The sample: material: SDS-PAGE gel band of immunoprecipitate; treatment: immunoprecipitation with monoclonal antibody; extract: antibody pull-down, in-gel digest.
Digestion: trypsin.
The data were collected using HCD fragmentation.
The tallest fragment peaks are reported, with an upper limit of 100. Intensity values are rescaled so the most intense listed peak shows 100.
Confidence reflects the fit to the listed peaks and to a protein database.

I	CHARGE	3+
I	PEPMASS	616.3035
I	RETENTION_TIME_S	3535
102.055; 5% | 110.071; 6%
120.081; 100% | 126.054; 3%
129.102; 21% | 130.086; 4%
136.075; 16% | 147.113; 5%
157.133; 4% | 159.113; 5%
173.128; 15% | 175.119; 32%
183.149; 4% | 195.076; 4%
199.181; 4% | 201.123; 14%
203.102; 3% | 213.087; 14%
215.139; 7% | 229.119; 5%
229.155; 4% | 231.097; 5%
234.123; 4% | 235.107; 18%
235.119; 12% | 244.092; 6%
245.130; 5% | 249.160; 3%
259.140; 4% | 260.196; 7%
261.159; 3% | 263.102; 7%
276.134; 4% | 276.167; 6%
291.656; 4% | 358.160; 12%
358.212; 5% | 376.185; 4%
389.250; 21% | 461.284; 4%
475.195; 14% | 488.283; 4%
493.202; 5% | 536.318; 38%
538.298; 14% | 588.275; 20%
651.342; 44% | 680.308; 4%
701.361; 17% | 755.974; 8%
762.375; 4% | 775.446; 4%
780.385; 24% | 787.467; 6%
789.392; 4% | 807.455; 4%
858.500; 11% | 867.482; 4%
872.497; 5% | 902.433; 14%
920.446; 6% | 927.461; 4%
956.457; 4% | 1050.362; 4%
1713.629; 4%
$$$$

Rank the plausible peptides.
* EEPHLLSNFEDFLTR, probability 99%

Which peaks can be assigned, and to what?
a1 102.055; H immonium 110.071; F immonium 120.081; int LS-CO 173.128; y1 175.119; int LS 201.123; int LT 215.139; a2 231.097; int DF-CO 235.107; int PH 235.119; y2-NH3 259.140; int FL 261.159; int DF 263.102; y2 276.167; int DFL 376.185; y3 389.250; int PHLL 461.284; b4-H2O 475.195; b4 493.202; y4 536.318; b5-H2O 588.275; y5 651.342; b6-H2O 701.361; y6-H2O 762.375; y6 780.385; b8-H2O 902.433; b8 920.446; y7 927.461

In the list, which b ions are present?
b4 and b8.